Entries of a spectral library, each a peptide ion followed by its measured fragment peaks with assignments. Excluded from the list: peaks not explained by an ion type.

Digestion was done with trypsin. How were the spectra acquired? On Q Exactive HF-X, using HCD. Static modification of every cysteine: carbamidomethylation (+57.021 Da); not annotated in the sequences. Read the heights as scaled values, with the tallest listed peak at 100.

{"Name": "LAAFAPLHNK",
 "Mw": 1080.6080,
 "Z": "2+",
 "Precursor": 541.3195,
 "masses": [110.073, 120.083, 129.104, 130.088, 147.115, 157.136, 185.131, 191.121, 219.116, 244.132, 256.169, 261.160, 290.154, 304.683, 340.202, 348.206, 361.192, 398.221, 449.258, 608.360, 679.399, 826.470, 897.507, 968.544],
 "heights": [11, 31, 33, 14, 30, 61, 98, 27, 28, 9, 43, 26, 23, 13, 9, 10, 10, 31, 9, 100, 52, 31, 46, 17],
 "annotation": ["Imm-H", "Imm-F", "y1-H2O", "y1-NH3", "y1", "a2", "b2", "internal AF-CO", "internal AF", "y2-NH3", "b3", "y2", "internal AAF", "y5++", "y6++", "internal PLH", "internal AAFA", "y3", "y8++", "y5", "y6", "y7", "y8", "y9"]}
Est. probability: 99%

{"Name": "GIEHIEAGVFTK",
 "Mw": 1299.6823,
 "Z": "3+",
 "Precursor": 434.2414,
 "masses": [110.073, 120.083, 129.104, 130.088, 143.120, 147.115, 171.115, 248.164, 249.102, 267.113, 300.160, 362.187, 380.198, 395.234, 437.220, 522.311, 550.306, 556.799, 622.365, 751.407, 864.497],
 "heights": [100, 17, 44, 22, 73, 38, 10, 13, 30, 27, 17, 9, 11, 17, 30, 12, 42, 10, 11, 12, 12],
 "annotation": ["Imm-H", "Imm-F", "y1-H2O", "y1-NH3", "a2", "y1", "b2", "y2", "internal EH-H2O", "internal EH", "b3", "internal IEH-H2O", "internal IEH", "y3", "b4", "a5", "b5", "y10-H2O++", "y6", "y7", "y8"]}
Est. probability: 99%

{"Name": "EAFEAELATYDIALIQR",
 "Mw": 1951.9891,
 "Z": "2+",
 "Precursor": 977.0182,
 "masses": [120.083, 173.095, 175.121, 183.079, 201.090, 277.122, 303.181, 312.123, 314.175, 330.132, 348.160, 416.268, 419.198, 459.193, 477.203, 529.353, 530.229, 548.240, 600.394, 659.273, 677.284, 713.478, 790.371, 828.505, 991.571, 1092.618, 1145.644, 1163.657, 1276.746, 1405.789, 1476.824, 1605.862],
 "heights": [46, 8, 14, 9, 39, 32, 23, 8, 11, 16, 47, 25, 9, 18, 24, 22, 19, 19, 26, 13, 23, 31, 12, 34, 43, 90, 9, 100, 48, 35, 25, 9],
 "annotation": ["Imm-F", "a2", "y1", "b2-H2O", "b2", "internal FE", "y2", "internal EAE-H2O", "internal AEL", "internal EAE", "b3", "y3", "internal AFEA", "b4-H2O", "b4", "y4", "b5-H2O", "b5", "y5", "b6-H2O", "b6", "y6", "b7", "y7", "y8", "y9", "y10-H2O", "y10", "y11", "y12", "y13", "y14"]}
Est. probability: 99%

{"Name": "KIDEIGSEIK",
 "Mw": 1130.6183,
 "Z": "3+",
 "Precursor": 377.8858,
 "masses": [129.104, 130.088, 147.115, 242.190, 260.201, 458.268, 486.263, 533.301],
 "heights": [100, 38, 70, 19, 29, 21, 42, 56],
 "annotation": ["y1-H2O", "y1-NH3", "y1", "b2", "y2", "y4-H2O", "b4", "y5"]}
Est. probability: 99%